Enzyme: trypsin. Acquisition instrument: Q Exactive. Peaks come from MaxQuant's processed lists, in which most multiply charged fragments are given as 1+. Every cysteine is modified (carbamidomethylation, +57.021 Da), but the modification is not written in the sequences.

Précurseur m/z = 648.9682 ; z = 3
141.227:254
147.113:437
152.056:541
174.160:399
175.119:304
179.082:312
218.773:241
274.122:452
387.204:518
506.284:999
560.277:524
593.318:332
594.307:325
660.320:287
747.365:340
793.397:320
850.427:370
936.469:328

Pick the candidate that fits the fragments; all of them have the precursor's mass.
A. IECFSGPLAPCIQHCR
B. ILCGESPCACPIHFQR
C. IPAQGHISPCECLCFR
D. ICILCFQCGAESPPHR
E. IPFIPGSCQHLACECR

D, peptide ICILCFQCGAESPPHR.

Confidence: very high
Fragment assignments: y4 at 506.28 | b3 at 387.20 | b2 at 274.12 | y8 at 850.43 | y5 at 593.32 | y7 at 793.40 | y1 at 175.12 | b5 at 660.32